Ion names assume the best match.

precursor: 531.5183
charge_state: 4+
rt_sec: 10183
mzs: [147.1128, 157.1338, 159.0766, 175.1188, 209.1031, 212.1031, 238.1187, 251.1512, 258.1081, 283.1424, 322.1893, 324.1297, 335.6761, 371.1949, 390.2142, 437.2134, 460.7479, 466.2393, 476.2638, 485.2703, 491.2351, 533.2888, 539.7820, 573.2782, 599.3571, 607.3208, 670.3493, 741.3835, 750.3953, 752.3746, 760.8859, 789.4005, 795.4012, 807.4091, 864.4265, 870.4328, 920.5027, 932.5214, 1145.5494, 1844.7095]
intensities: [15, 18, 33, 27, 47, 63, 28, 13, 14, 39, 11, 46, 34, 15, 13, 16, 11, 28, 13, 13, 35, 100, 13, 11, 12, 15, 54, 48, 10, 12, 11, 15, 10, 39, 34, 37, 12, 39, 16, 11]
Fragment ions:
175.1188	y1
209.1031	int(AH)
251.1512	int(HL)
258.1081	int(EQ)
322.1893	int(AHL)
324.1297	int(DAH)
335.6761	y6++
371.1949	y7++
437.2134	int(LDAH)
476.2638	y4
491.2351	y9-NH3++
533.2888	y5
573.2782	y10++
607.3208	b6
670.3493	y6
741.3835	y7
795.4012	b14++
864.4265	b8
870.4328	y8
1145.5494	y10
Best hit: GLDAHLEQIFQEAHGMVAR selected as M+1 (confidence 0.90)
Elemental formula: C92H144N28O28S
Calculated monoisotopic mass: 2121.0426 Da
Cleavages seen: 9 of 18
Source protein: Spectrin beta chain, erythrocytic (SPTB, P11277)
Position in protein: 688-706

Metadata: Source organism: Homo sapiens. Sample conditions: material: colon mucosa biopsy; clinical group: rheumatoid arthritis, gastrointestinal healthy; method: label-free LC-MS/MS, Q Exactive Plus, positive DDA. Digestion was done with trypsin. Note that fragmentation was by HCD.